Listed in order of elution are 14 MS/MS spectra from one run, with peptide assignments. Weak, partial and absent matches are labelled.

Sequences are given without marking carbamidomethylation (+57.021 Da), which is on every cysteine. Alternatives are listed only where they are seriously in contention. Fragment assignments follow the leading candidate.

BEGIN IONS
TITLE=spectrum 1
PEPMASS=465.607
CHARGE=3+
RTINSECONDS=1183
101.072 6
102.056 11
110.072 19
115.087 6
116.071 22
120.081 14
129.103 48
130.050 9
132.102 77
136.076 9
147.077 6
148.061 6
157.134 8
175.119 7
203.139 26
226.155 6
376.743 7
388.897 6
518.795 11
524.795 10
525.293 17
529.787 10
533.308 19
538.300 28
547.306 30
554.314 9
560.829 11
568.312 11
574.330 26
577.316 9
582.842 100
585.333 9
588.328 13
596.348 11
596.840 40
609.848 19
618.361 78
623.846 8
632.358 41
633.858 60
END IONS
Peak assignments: 132.102: y(1) +L, 203.139: y(2) +A, 585.333: y(10)++, 633.858: y(11)++ +P, 226.155: b(2) +KP, 547.306: b(9)++, 596.840: b(10)++ +V, 632.358: b(11)++ +A, 538.300: b(9)-H2O++, 588.328: b(10)-NH3++, 623.846: b(11)-NH3++, 110.072: Imm-H, 136.076: Imm-Y
ID: KPHRYRPGTVAL
Confidence: very likely
Other contenders: none close

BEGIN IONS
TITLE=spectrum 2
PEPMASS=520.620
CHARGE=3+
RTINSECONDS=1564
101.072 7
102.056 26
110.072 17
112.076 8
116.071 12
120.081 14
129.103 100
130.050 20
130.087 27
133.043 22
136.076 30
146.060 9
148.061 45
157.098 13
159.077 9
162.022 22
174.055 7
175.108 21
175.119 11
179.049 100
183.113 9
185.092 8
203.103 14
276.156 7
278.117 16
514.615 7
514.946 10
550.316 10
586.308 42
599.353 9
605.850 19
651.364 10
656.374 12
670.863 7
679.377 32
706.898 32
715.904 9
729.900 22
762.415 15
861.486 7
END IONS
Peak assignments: 148.061: y(1) +E, 276.156: y(2) +K, 679.377: y(11)++, 729.900: y(12)++ +T, 203.103: b(2) +TT, 586.308: b(10)++, 706.898: b(12)++ +IK, 130.050: y(1)-H2O, 670.863: y(11)-NH3++, 185.092: b(2)-H2O, 175.108: a(2), 514.615: prec-H2O+++, 514.946: prec-NH3+++, 102.056: Imm-E
ID: TTAEREIVRDIKE
Confidence: very likely
Other contenders: none close

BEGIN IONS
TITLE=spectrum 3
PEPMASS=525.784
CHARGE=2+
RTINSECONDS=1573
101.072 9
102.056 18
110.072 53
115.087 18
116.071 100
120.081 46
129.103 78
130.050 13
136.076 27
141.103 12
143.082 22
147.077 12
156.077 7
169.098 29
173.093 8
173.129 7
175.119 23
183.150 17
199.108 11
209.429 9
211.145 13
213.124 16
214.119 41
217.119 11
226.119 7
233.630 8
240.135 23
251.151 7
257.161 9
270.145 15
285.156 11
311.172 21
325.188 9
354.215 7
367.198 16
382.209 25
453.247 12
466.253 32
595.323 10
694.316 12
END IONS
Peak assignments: 116.071: y(1) +P, 217.119: y(2) +T, 143.082: b(2) +AA, 214.119: b(3) +A, 285.156: b(4) +A, 382.209: b(5) +P, 453.247: b(6) +A, 595.323: b(8) +AA, 199.108: y(2)-H2O, 270.145: y(3)-H2O, 367.198: y(4)-H2O, 115.087: a(2), 257.161: a(4), 354.215: a(5), 240.135: int. AAP, 311.172: int. AAAP
ID: AAAAPAAAAPATP
Confidence: near certain
Other contenders: none close

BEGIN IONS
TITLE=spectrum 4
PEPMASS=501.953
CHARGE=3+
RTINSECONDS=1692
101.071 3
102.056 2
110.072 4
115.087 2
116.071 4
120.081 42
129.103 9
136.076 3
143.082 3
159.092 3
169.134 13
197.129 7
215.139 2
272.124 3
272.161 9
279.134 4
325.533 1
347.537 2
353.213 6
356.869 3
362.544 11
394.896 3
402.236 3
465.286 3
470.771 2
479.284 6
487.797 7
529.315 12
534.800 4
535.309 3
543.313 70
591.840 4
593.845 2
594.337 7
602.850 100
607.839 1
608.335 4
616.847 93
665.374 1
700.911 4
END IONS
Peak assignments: 272.161: y(3) +PVG, 479.284: b(9)++, 543.313: b(10)++ +Q, 616.847: b(11)++ +F, 665.374: b(12)++ +P, 470.771: b(9)-NH3++, 534.800: b(10)-NH3++, 607.839: b(11)-H2O++, 608.335: b(11)-NH3++, 169.134: int. PV-CO, 197.129: int. PV, 101.071: Imm-Q, 120.081: Imm-F
ID: KTRSSRAGLQFPVG
Confidence: very likely
Other contenders: none close

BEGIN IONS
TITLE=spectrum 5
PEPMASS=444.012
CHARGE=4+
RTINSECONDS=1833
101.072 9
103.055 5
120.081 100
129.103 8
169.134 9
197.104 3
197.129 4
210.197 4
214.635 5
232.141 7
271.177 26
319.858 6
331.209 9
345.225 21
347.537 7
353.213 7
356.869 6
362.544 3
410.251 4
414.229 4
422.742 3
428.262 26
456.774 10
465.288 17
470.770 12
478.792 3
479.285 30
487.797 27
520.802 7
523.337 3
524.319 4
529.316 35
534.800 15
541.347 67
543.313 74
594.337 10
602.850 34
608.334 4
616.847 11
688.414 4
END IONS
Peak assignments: 345.225: y(3) +GRI, 541.347: y(5) +PV, 271.177: y(5)++, 688.414: y(6) +F, 465.288: y(8)++ +LQ, 529.316: y(10)++ +AG, 422.742: b(8)++, 479.285: b(9)++ +L, 319.858: b(9)+++, 543.313: b(10)++ +Q, 362.544: b(10)+++, 616.847: b(11)++ +F, 524.319: y(5)-NH3, 456.774: y(8)-NH3++, 520.802: y(10)-NH3++, 414.229: b(8)-NH3++, 470.770: b(9)-NH3++, 534.800: b(10)-NH3++, 608.334: b(11)-NH3++, 169.134: int. PV-CO, 197.129: int. PV, 410.251: int. PVGR, 101.072: Imm-Q, 120.081: Imm-F
ID: KTRSSRAGLQFPVGRI
Confidence: very likely
Other contenders: none close

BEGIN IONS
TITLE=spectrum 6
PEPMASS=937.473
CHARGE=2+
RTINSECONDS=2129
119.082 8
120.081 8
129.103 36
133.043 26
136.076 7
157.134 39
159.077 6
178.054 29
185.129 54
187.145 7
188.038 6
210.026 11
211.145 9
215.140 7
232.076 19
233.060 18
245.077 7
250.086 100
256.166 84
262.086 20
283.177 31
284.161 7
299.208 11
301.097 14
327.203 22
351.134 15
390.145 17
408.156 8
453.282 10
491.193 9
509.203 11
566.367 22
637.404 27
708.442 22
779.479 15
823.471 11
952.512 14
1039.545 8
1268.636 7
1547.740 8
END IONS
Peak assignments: 250.086: y(2) +CA, 351.134: y(3) +T, 408.156: y(4) +G, 509.203: y(5) +T, 1547.740: y(16), 185.129: b(2) +AI, 256.166: b(3) +A, 327.203: b(4) +A, 779.479: b(9), 232.076: y(2)-H2O, 390.145: y(4)-H2O, 491.193: y(5)-H2O, 157.134: a(2), 299.208: a(4), 159.077: int. TG, 245.077: int. DE, 262.086: int. TC, 283.177: int. PGK, 453.282: int. PGKGI, 566.367: int. PGKGIL, 133.043: Imm-C(cam)
ID: AIAAPGKGILAADESTGTCA
Confidence: very likely
Other contenders: none close

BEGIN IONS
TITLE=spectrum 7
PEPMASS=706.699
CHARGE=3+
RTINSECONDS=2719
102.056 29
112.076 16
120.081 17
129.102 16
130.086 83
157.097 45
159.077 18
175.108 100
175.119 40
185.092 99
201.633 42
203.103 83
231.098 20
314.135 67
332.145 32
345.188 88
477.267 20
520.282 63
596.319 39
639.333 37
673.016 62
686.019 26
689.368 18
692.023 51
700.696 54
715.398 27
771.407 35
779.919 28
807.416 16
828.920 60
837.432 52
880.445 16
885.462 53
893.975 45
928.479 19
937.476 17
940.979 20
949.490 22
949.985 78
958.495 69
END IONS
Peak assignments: 175.119: y(1) +R, 201.633: y(3)++ +RA, 689.368: y(6) +SAE, 345.188: y(6)++, 715.398: y(12)++, 779.919: y(13)++ +E, 837.432: y(14)++ +D, 893.975: y(15)++ +L, 596.319: y(15)+++, 639.333: y(16)+++ +E, 673.016: y(17)+++ +T, 203.103: b(2) +TT, 332.145: b(3) +E, 771.407: y(13)-NH3++, 828.920: y(14)-NH3++, 885.462: y(15)-NH3++, 949.490: y(16)-H2O++, 949.985: y(16)-NH3++, 185.092: b(2)-H2O, 314.135: b(3)-H2O, 175.108: a(2), 700.696: prec-H2O+++, 159.077: int. SA, 231.098: int. TE, 102.056: Imm-E
ID: TTELDELRTQLESAERAR
Confidence: near certain
Other contenders: none close

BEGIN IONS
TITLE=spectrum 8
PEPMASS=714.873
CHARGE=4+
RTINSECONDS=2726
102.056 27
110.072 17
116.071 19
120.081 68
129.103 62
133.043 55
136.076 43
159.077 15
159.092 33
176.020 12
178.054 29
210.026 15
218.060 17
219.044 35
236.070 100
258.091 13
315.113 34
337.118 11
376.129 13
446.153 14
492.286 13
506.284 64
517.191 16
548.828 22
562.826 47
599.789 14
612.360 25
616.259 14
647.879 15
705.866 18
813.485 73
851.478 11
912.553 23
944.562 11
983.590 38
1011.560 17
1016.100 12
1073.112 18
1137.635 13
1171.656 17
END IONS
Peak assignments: 236.070: y(2) +CG, 337.118: y(3) +T, 1011.560: b(9), 506.284: b(9)++, 562.826: b(10)++ +I, 612.360: b(11)++ +V, 647.879: b(12)++ +A, 944.562: b(18)++, 1073.112: b(21)++ +AAD, 1137.635: b(22)++ +E, 218.060: y(2)-H2O, 376.129: y(4)-H2O, 102.056: Imm-E, 133.043: Imm-C(cam)
ID: KELRDIANAIVAPGRGILAADESTGTCG as its M+1 isotope
Confidence: very likely
Other contenders: none close

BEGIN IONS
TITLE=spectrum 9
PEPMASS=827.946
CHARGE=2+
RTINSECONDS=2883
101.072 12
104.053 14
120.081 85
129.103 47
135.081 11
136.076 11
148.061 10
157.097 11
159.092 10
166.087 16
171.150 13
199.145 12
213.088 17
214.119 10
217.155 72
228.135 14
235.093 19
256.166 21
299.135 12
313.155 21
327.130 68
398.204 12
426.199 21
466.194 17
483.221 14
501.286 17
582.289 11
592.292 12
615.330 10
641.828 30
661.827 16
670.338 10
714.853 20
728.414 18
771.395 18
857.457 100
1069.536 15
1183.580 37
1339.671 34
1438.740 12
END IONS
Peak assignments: 217.155: y(2) +VV, 501.286: b(5), 615.330: b(6) +N, 728.414: b(7) +L, 857.457: b(8) +E, 1069.536: b(10) +PD, 1183.580: b(11) +N, 592.292: b(11)++, 641.828: b(12)++ +V, 1339.671: b(13) +G, 670.338: b(13)++, 1438.740: b(14) +V, 199.145: y(2)-H2O, 661.827: b(13)-NH3++, 129.103: int. VG-CO, 157.097: int. VG, 213.088: int. PD, 214.119: int. NV, 228.135: int. LN, 256.166: int. VGV, 327.130: int. PDN, 426.199: int. PDNV, 483.221: int. PDNVG, 582.289: int. PDNVGV, 104.053: Imm-M
ID: KGMALNLEPDNVGVVV
Confidence: near certain
Other contenders: none close

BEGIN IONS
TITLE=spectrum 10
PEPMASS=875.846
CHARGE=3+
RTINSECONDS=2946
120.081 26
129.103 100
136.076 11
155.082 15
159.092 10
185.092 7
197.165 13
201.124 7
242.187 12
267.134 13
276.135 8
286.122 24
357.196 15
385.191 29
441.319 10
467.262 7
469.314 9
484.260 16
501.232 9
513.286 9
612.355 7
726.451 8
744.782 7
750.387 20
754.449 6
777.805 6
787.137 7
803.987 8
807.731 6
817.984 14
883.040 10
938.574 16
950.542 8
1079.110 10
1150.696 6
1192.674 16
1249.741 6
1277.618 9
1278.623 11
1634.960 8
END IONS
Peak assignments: 267.134: y(2) +TF, 750.387: y(7), 950.542: y(18)++, 1079.110: y(21)++ +GTV, 1192.674: y(24)++ +GGI, 242.187: b(2) +KI, 469.314: b(5) +GGI, 726.451: b(8) +GTV, 1634.960: b(17), 817.984: b(17)++, 938.574: b(19)++ +LK, 441.319: a(5), 286.122: int. PGM, 385.191: int. PGMV, 484.260: int. PGMVV, 120.081: Imm-F
ID: KIGGIGTVPVGRVETGILKPGMVVTF
Confidence: toss-up
Other contenders: none close

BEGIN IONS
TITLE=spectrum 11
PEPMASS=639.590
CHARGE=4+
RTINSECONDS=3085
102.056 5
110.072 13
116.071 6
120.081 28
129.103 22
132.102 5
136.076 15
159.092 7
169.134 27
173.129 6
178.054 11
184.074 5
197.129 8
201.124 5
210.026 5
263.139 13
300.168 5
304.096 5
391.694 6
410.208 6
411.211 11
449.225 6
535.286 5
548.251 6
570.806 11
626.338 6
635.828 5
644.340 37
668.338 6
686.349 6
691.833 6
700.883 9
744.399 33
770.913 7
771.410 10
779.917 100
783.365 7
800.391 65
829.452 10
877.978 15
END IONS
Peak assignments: 626.338: y(6), 535.286: y(9)++ +WTR, 570.806: y(10)++ +A, 644.340: y(11)++ +F, 700.883: y(12)++ +I, 744.399: y(13)++ +S, 779.917: y(14)++ +A, 829.452: y(15)++ +V, 877.978: y(16)++ +P, 300.168: b(3) +KGN, 686.349: b(7), 800.391: b(8) +N, 449.225: b(9)++ +P, 635.828: y(11)-NH3++, 770.913: y(14)-H2O++, 771.410: y(14)-NH3++, 668.338: b(7)-H2O, 783.365: b(8)-NH3, 391.694: b(8)-H2O++, 169.134: int. PV-CO, 173.129: int. SI-CO, 197.129: int. PV, 201.124: int. SI, 110.072: Imm-H, 120.081: Imm-F, 159.092: Imm-W
ID: KGNPTSTNPVASIFAWTRGLSHRG as its M+1 isotope
Confidence: very likely
Other contenders: none close

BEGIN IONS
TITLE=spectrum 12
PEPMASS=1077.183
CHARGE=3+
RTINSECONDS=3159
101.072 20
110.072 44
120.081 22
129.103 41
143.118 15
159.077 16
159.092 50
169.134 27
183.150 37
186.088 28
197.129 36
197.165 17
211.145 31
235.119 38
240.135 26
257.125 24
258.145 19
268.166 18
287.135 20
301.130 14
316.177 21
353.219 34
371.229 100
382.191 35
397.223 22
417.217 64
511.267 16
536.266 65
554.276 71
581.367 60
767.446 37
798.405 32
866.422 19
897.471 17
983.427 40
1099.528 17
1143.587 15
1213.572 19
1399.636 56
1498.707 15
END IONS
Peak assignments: 417.217: y(4), 554.276: y(5) +H, 798.405: y(7) +MI, 897.471: y(8) +V, 1099.528: y(10) +SD, 1213.572: y(11) +N, 1399.636: y(13) +GE, 1498.707: y(14) +V, 258.145: b(2) +KE, 371.229: b(3) +L, 581.367: b(5) +PI, 767.446: b(6) +W, 1143.587: b(9) +NFD, 866.422: b(16)++, 240.135: b(2)-H2O, 353.219: b(3)-H2O, 159.077: int. TG, 169.134: int. PV-CO, 183.150: int. LP-CO, 186.088: int. GQ, 197.129: int. PV, 211.145: int. LP, 235.119: int. HP, 257.125: int. GQA, 268.166: int. PVA, 287.135: int. TGQ, 301.130: int. WN, 382.191: int. MIH, 397.223: int. PIW, 511.267: int. PIWN, 101.072: Imm-Q, 110.072: Imm-H, 120.081: Imm-F, 159.092: Imm-W
ID: KELPIWNFDGSSTGQAVGENSDVMIHPVAM
Confidence: very likely
Other contenders: none close

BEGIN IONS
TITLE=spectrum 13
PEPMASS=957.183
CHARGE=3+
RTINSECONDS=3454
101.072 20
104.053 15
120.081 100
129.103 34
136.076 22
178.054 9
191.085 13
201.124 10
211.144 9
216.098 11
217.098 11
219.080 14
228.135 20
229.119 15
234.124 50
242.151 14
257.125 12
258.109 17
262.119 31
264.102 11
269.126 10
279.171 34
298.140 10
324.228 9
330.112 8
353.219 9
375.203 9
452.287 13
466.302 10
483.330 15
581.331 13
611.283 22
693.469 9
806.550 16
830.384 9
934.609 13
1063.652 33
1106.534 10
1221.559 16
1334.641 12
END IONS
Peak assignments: 279.171: y(2) +FI, 483.330: b(4), 693.469: b(6) +PL, 806.550: b(7) +L, 934.609: b(8) +Q, 1063.652: b(9) +E, 375.203: y(3)-H2O, 466.302: b(4)-NH3, 269.126: int. PGN, 324.228: int. PLL, 452.287: int. ILQP, 581.331: int. PLLQE, 101.072: Imm-Q, 120.081: Imm-F
ID: KILQPLLQEPGNTGSQDASTNGLINFI as its M+1 isotope
Confidence: toss-up
Other contenders: none close

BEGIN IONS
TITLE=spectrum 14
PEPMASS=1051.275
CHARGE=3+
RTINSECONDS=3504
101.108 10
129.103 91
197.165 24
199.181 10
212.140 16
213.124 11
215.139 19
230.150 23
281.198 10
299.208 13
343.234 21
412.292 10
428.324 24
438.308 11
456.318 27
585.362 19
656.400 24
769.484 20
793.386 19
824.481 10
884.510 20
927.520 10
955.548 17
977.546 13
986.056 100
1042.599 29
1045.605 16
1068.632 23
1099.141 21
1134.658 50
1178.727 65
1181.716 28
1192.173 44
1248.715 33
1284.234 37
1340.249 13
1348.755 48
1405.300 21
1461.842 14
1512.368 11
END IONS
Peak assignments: 1178.727: y(10), 824.481: y(14)++, 986.056: y(17)++ +PPE, 1042.599: y(18)++ +I, 1099.141: y(19)++ +I, 1134.658: y(20)++ +A, 1192.173: y(21)++ +D, 1248.715: y(22)++ +L, 1284.234: y(23)++ +A, 1348.755: y(24)++ +E, 1405.300: y(25)++ +I, 1461.842: y(26)++ +L, 1512.368: y(27)++ +T, 230.150: b(2) +KT, 343.234: b(3) +L, 456.318: b(4) +I, 585.362: b(5) +E, 656.400: b(6) +A, 769.484: b(7) +L, 884.510: b(8) +D, 955.548: b(9) +A, 1068.632: b(10) +I, 1181.716: b(11) +I, 977.546: y(17)-NH3++, 1340.249: y(24)-NH3++, 212.140: b(2)-H2O, 213.124: b(2)-NH3, 438.308: b(4)-H2O, 101.108: a(1), 428.324: a(4), 1045.605: prec-NH3+++, 215.139: int. TL
ID: KTLIEALDAIIPPERPTDKPLRLPLQDV
Confidence: very likely
Other contenders: none close

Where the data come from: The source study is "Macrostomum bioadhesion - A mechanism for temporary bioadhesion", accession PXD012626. The sample is from Macrostomum lignano. The study identifies the proteins behind temporary adhesion in the flatworm Macrostomum lignano. Adhesive footprints from intact and tail-amputated worms, deglycosylated tail tissue, and lectin PNA pull-downs with blocked-lectin controls were analysed by LC-MS/MS after digestion with different proteases. Sample conditions: strain: DV1; material: tail tissue; extract: deglycosylated. The protein sample was treated with Lys-N for digestion. Peptides were fragmented with HCD and the spectra were recorded on Q Exactive.